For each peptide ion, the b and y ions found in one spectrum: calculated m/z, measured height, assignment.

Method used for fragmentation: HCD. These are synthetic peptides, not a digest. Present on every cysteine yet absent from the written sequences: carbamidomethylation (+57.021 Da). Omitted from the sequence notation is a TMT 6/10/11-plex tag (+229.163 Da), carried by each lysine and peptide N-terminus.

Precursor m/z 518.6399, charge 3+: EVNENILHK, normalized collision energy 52
(359.213; 1.000) b1,
(376.276; 0.830) y1,
(572.324; 0.460) b3,
(458.281; 0.440) b2,
(701.367; 0.300) b4,
(513.335; 0.280) y2,
(257.171; 0.270) y2^2+,
(815.410; 0.160) b5,
(626.419; 0.050) y3

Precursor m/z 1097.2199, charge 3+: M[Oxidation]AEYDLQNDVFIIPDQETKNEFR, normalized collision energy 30
(1097.571; 1.000) y16^2+,
(1492.759; 0.130) y10,
(746.883; 0.090) y10^2+,
(640.843; 0.060) y8^2+,
(855.376; 0.050) b5,
(803.425; 0.040) y11^2+,
(968.460; 0.040) b6,
(983.036; 0.030) y14^2+,
(1040.549; 0.030) y15^2+,
(1096.518; 0.030) b7,
(322.187; 0.020) y2,
(577.285; 0.020) b3,
(859.967; 0.020) y12^2+,
(933.502; 0.020) y13^2+,
(1218.142; 0.020) y18^2+,
(1325.588; 0.020) b9,
(1605.843; 0.020) y11,
(512.293; 0.010) y6^2+,
(740.349; 0.010) b4,
(1280.680; 0.010) y8,
(1424.656; 0.010) b10

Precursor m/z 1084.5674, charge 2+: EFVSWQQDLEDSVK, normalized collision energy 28
(562.376; 1.000) y3,
(605.350; 0.610) b3,
(376.276; 0.600) y1,
(506.281; 0.320) b2,
(359.213; 0.310) b1,
(692.382; 0.300) b4,
(919.530; 0.300) y6,
(677.403; 0.220) y4,
(1006.520; 0.210) b6,
(1249.605; 0.170) b8,
(878.461; 0.140) b5,
(1034.557; 0.130) y7,
(1162.615; 0.120) y8,
(475.344; 0.110) y2,
(806.446; 0.110) y5,
(1290.674; 0.100) y9,
(1134.578; 0.070) b7,
(1563.785; 0.070) y11,
(1606.759; 0.070) b11,
(1476.753; 0.040) y10,
(1491.732; 0.030) b10,
(905.465; 0.020) y13^2+,
(1662.854; 0.010) y12

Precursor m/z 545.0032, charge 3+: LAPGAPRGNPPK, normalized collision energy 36
(610.359; 1.000) y10^2+,
(645.878; 0.770) y11^2+,
(343.254; 0.650) b1,
(414.291; 0.570) b2,
(570.381; 0.550) y3,
(376.276; 0.540) y1,
(639.403; 0.510) b5,
(473.328; 0.450) y2,
(285.694; 0.310) y3^2+,
(532.314; 0.290) b9^2+,
(446.782; 0.190) b7^2+,
(741.446; 0.180) y5,
(568.366; 0.150) b4,
(1063.621; 0.140) b9,
(497.803; 0.100) y7^2+,
(533.322; 0.070) y8^2+,
(561.833; 0.070) y9^2+,
(684.424; 0.060) y4,
(475.293; 0.050) b8^2+,
(580.841; 0.040) b10^2+,
(1219.711; 0.040) y10,
(237.168; 0.030) y2^2+

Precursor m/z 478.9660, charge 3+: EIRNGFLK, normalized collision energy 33
(489.360; 1.000) y2,
(376.276; 0.920) y1,
(538.843; 0.900) y7^2+,
(314.703; 0.390) b3^2+,
(359.213; 0.380) b1,
(693.450; 0.240) y4,
(472.297; 0.180) b2,
(530.311; 0.160) b7^2+,
(371.724; 0.150) b4^2+,
(807.493; 0.150) y5,
(636.428; 0.130) y3,
(473.769; 0.110) b6^2+,
(400.235; 0.100) b5^2+,
(245.184; 0.070) y2^2+,
(482.301; 0.030) y6^2+,
(628.398; 0.030) b3

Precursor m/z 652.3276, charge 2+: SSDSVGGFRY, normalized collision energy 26
(785.394; 1.000) y7,
(519.261; 0.980) b3,
(561.791; 0.430) b9^2+,
(705.362; 0.300) b5,
(819.405; 0.300) b7,
(762.383; 0.170) b6,
(966.473; 0.160) b8,
(606.293; 0.140) b4,
(987.453; 0.130) y9,
(317.202; 0.100) b1,
(599.294; 0.060) y5,
(182.081; 0.050) y1,
(698.362; 0.050) y6,
(900.421; 0.040) y8,
(404.234; 0.030) b2

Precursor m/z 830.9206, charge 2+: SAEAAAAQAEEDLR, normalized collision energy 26
(288.203; 1.000) y2,
(1373.638; 0.510) b12,
(517.282; 0.180) b3,
(659.356; 0.150) b5,
(730.393; 0.140) b6,
(588.319; 0.130) b4,
(801.430; 0.120) b7,
(1144.559; 0.120) y11,
(175.119; 0.100) y1,
(317.202; 0.090) b1,
(929.489; 0.090) b8,
(388.239; 0.080) b2,
(403.230; 0.080) y3,
(532.273; 0.080) y4,
(1002.485; 0.080) y9,
(1073.522; 0.080) y10,
(931.448; 0.070) y8,
(1000.526; 0.070) b9,
(1129.569; 0.070) b10,
(1344.639; 0.070) y13,
(1258.611; 0.060) b11,
(860.411; 0.050) y7,
(1273.602; 0.050) y12,
(732.352; 0.040) y6,
(1486.722; 0.040) b13,
(661.315; 0.020) y5

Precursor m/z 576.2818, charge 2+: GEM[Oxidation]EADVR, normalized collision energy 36
(274.187; 1.000) y2,
(878.376; 0.160) b6,
(175.119; 0.100) y1,
(416.234; 0.040) b2,
(460.251; 0.020) y4,
(692.312; 0.020) b4,
(287.192; 0.010) b1,
(589.294; 0.010) y5